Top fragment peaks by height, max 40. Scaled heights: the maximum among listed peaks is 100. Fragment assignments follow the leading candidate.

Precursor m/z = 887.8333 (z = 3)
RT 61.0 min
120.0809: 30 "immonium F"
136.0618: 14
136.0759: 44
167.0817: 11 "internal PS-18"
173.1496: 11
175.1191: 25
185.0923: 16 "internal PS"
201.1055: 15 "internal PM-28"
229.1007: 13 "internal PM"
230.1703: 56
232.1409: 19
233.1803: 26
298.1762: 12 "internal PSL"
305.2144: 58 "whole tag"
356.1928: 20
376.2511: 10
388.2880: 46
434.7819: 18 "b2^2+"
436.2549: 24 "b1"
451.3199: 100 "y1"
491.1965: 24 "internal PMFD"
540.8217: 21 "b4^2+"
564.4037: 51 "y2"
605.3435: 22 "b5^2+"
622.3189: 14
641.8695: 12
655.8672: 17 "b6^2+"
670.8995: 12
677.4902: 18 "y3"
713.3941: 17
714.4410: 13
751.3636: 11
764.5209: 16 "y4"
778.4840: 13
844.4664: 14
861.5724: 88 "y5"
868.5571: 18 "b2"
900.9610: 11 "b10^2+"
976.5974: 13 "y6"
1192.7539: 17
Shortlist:
  [TMTpro]-MK[TMTpro]PDETPMFDPSLLK[TMTpro] 99%
Modifications: a TMTpro tag on the N-terminus, a TMTpro tag on K2 and a TMTpro tag on K15
Calculated mass: 2660.4739 Da
Share of listed intensity explained: 60%
Bonds covered: 11 of 14
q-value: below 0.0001
Order not fixed by the main ion series: P3-D4, P7-F9

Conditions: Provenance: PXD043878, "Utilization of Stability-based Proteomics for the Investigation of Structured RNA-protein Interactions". Species sampled: Homo sapiens. Sample details: strain: LNCaP; material: nuclear lysate. Protease: trypsin. These are HCD spectra acquired on Orbitrap Exploris 480.